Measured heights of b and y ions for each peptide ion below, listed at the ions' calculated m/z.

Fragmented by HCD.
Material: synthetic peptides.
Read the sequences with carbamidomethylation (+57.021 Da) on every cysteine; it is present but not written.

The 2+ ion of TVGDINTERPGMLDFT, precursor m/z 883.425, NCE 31
120.0655	0.062 = y1;
201.1234	1.000 = b2;
258.1448	0.211 = b3;
267.1339	0.361 = y2;
373.1718	0.715 = b4;
382.1609	0.032 = y3;
486.2558	0.144 = b5;
495.2449	0.032 = y4;
570.7858	0.015 = b11^2;
600.2988	0.047 = b6;
636.3061	0.030 = b12^2;
692.8481	0.015 = b13^2;
701.3464	0.043 = b7;
750.3616	0.072 = b14^2;
780.3597	0.368 = y7;
823.8958	0.028 = b15^2;
936.4608	0.284 = y8;
986.4902	0.407 = b9;
1065.5034	0.260 = y9;
1083.5430	0.014 = b10;
1140.5643	0.044 = b11;
1166.5510	0.371 = y10;
1271.6049	0.124 = b12;
1280.5940	0.901 = y11;
1384.6890	0.106 = b13;
1393.6780	0.295 = y12;
1499.7158	0.191 = b14;
1508.7050	0.096 = y13;
1565.7264	0.639 = y14

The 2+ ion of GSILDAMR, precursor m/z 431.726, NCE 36
145.0608	0.051 = b2;
175.1190	0.421 = y1;
258.1448	0.041 = b3;
306.1594	0.068 = y2;
377.1966	0.930 = y3;
492.2235	0.843 = y4;
605.3076	1.000 = y5;
718.3916	0.113 = y6

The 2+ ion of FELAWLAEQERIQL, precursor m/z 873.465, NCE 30
132.1019	0.026 = y1;
260.1605	0.062 = y2;
277.1183	1.000 = b2;
390.2024	0.612 = b3;
461.2395	0.284 = b4;
529.3456	0.136 = y4;
647.3188	0.169 = b5;
658.3882	0.122 = y5;
760.4028	0.090 = b6;
786.4468	0.195 = y6;
831.4399	0.023 = b7;
915.4894	0.340 = y7;
986.5266	0.925 = y8;
1099.6106	0.616 = y9;
1285.6899	0.458 = y10;
1356.7271	0.171 = y11;
1373.6848	0.061 = b11;
1469.8110	0.059 = y12;
1486.7689	0.025 = b12

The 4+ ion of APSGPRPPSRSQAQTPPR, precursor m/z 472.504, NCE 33
169.0972	0.033 = b2;
175.1190	0.020 = y1;
185.1159	0.006 = y3^2;
256.1292	0.004 = b3;
272.1717	0.009 = y2;
369.2245	0.035 = y3;
441.2372	0.009 = y12^3;
470.2722	0.022 = y4;
473.2480	0.007 = b14^3;
525.6218	0.027 = y14^3;
539.2815	0.013 = b16^3;
544.6290	0.182 = y15^3;
564.2994	0.005 = y10^2;
566.3045	0.004 = b6;
571.6324	0.005 = b17^3;
573.6397	1.000 = y16^3;
598.3307	0.011 = y5;
605.9906	0.352 = y17^3;
609.8206	0.009 = b12^2;
612.8258	0.014 = y11^2;
661.3522	0.073 = y12^2;
669.3679	0.009 = y6;
709.3684	0.004 = b14^2;
808.4186	0.007 = b16^2;
884.4584	0.004 = y8

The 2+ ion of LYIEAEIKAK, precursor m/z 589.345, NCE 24
147.1128	0.050 = y1;
218.1499	0.071 = y2;
277.1547	0.799 = b2;
346.2449	0.064 = y3;
390.2387	0.125 = b3;
451.2713	0.484 = y8^2;
459.3289	0.074 = y4;
519.2813	0.075 = b4;
532.8030	0.231 = y9^2;
588.3715	0.114 = y5;
659.4086	0.323 = y6;
719.3610	0.059 = b6;
788.4512	0.649 = y7;
832.4451	0.023 = b7;
901.5353	1.000 = y8;
1031.5771	0.066 = b9;
1064.5986	0.107 = y9

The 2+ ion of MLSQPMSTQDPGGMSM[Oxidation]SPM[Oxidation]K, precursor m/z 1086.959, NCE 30
147.1128	0.019 = y1;
245.1318	0.649 = b2;
294.1482	0.022 = y2;
332.1638	0.115 = b3;
391.2010	0.231 = y3;
460.2224	0.136 = b4;
478.2330	0.155 = y4;
557.2752	0.030 = b5;
625.2684	0.021 = y5;
712.3004	0.129 = y6;
775.3477	0.030 = b7;
843.3409	0.027 = y7;
857.3512	0.378 = y16^2;
876.3954	0.021 = b8;
900.3624	0.027 = y8;
921.3805	0.021 = y17^2;
957.3839	0.053 = y9;
1054.4366	1.000 = y10;
1119.4810	0.025 = b10;
1169.4635	0.182 = y11;
1297.5221	0.063 = y12;
1398.5698	0.079 = y13;
1485.6018	0.090 = y14;
1713.6951	0.086 = y16

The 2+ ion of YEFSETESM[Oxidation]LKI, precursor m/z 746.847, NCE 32
132.1019	0.014 = y1;
260.1969	0.192 = y2;
293.1132	1.000 = b2;
373.2809	0.068 = y3;
440.1816	0.075 = b3;
520.3163	0.061 = y4;
527.2136	0.019 = b4;
600.7945	0.009 = y10^2;
607.3484	0.165 = y5;
656.2562	0.011 = b5;
736.3909	0.089 = y6;
757.3039	0.006 = b6;
837.4387	0.216 = y7;
966.4812	0.121 = y8;
1053.5133	0.243 = y9;
1200.5817	0.199 = y10;
1329.6243	0.028 = y11

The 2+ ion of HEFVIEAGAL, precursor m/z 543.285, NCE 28
132.1019	0.514 = y1;
203.1390	0.252 = y2;
260.1605	0.089 = y3;
267.1088	0.088 = b2;
313.6685	0.051 = b5^2;
331.1976	0.053 = y4;
378.1898	0.366 = b6^2;
413.7083	0.611 = b7^2;
442.2191	0.324 = b8^2;
460.2402	0.026 = y5;
477.7376	0.073 = b9^2;
513.2456	0.319 = b4;
573.3243	0.010 = y6;
626.3297	0.404 = b5;
755.3723	0.702 = b6;
826.4094	0.242 = b7;
883.4308	1.000 = b8;
954.4680	0.642 = b9